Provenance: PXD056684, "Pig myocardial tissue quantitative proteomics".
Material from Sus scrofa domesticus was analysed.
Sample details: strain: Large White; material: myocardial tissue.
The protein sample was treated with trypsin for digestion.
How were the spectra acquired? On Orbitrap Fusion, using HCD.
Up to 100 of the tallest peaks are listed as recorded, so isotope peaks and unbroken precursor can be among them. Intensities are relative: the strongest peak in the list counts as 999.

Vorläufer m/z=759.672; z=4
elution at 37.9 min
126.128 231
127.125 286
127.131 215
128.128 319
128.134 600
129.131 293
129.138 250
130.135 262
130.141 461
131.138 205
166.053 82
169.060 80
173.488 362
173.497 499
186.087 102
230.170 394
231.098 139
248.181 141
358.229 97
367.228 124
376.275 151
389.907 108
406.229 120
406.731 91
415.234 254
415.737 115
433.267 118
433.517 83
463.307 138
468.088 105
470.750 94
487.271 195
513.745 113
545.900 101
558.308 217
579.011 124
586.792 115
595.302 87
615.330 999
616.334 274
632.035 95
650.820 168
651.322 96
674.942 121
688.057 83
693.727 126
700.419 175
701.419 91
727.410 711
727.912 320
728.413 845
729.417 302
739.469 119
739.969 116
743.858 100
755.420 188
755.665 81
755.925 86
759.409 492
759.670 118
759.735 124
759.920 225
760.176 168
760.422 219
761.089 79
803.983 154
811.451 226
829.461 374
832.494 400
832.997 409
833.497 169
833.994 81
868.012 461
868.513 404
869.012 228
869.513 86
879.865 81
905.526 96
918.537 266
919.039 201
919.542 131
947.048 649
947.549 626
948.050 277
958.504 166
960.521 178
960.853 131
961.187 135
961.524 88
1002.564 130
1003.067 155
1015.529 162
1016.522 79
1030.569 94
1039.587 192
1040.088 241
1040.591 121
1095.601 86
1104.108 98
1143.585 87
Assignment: [+229.1629]-QEAGITEGQGTAGEEEEK[+229.1629]K[+229.1629]K[+229.1629]
Est. probability: 99%
PTMs: a TMT 6/10/11-plex tag on the N-terminus, a TMT 6/10/11-plex tag on K18, a TMT 6/10/11-plex tag on K19 and a TMT 6/10/11-plex tag on K20; Monoisotopic mass: 3034.6594 Da; Explained intensity: 71%; Backbone bonds with an ion: 17 of 19; Observed mass: 3034.659 Da; Residues whose order the peaks leave open: none
Fragment ions: [(376.275, "y1"), (545.900, "y3++"), (674.942, "y5++"), (739.469, "y6++"), (803.983, "y7++"), (832.494, "y8++"), (868.012, "y9++"), (579.011, "y9+++"), (918.537, "y10++"), (947.048, "y11++"), (1039.587, "y13++"), (1104.108, "y14++"), (358.229, "b1"), (487.271, "b2"), (558.308, "b3"), (615.330, "b4"), (728.413, "b5"), (829.461, "b6"), (958.504, "b7"), (1015.529, "b8"), (1143.585, "b9"), (1002.564, "y12-NH3++"), (1095.601, "y14-NH3++"), (811.451, "b6-H2O"), (700.419, "a5"), (755.420, "p-NH3++++"), (759.670, "p++++"), (186.087, "int. GQ"), (231.098, "int. TE"), (230.170, "cleaved tag"), (126.128, "reporter"), (127.125, "reporter"), (127.131, "reporter"), (128.128, "reporter"), (128.134, "reporter"), (129.131, "reporter"), (129.138, "reporter"), (130.135, "reporter"), (130.141, "reporter"), (131.138, "reporter"), (616.334, "b4 13C"), (701.419, "a5 13C"), (729.417, "b5 13C"), (739.969, "y6++ 13C"), (755.665, "p-NH3++++ 13C"), (759.920, "p++++ 13C"), (760.176, "p++++ 13C2"), (760.422, "p++++ 13C3"), (832.997, "y8++ 13C"), (833.497, "y8++ 13C2"), (833.994, "y8++ 13C3"), (868.513, "y9++ 13C"), (869.012, "y9++ 13C2"), (869.513, "y9++ 13C3"), (919.039, "y10++ 13C"), (919.542, "y10++ 13C2"), (947.549, "y11++ 13C"), (948.050, "y11++ 13C2"), (1003.067, "y12-NH3++ 13C"), (1040.088, "y13++ 13C"), (1040.591, "y13++ 13C2")]